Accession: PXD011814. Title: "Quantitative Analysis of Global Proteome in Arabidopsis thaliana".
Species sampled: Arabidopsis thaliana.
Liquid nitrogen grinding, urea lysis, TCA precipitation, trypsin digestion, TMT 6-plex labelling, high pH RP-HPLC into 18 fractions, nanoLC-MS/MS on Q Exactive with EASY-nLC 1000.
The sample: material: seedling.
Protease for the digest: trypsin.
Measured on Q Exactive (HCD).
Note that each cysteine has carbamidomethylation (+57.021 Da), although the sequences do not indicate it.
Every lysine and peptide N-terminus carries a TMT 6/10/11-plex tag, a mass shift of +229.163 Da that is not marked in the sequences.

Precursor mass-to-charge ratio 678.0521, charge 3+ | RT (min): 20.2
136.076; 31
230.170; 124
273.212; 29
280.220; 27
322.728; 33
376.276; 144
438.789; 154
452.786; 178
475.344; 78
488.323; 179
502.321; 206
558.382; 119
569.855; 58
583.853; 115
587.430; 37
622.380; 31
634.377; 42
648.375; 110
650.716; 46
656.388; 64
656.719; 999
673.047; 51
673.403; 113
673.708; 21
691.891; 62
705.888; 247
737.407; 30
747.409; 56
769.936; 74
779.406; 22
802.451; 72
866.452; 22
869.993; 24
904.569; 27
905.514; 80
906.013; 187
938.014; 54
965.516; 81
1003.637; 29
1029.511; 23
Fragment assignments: imm. Y 136.08 | whole tag 230.17 | b2++ 322.73 | y1 376.28 | b4++ 452.79 | y2 475.34 | b5++ 502.32 | y3-CH4SO 558.38 | b6++ 583.85 | b1 587.43 | y3 622.38 | b7++ 648.38 | p-CH4SO+++ 656.72 | b8++ 705.89 | y4 737.41 | b9++ 779.41 | y5-CH4SO 802.45 | y5 866.45 | b4 904.57 | y6-CH4SO 965.52 | b5 1003.64 | y6 1029.51
Peptide: KGPYVYEDM[Oxidation]VK (0.99)
Modified residues: oxidation on M9 | Monoisotopic mass: 2031.1319 Da | Mass error: +1.2 ppm | Share of listed intensity explained: 68% | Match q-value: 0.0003 | Order not fixed by the main ion series: P3-Y4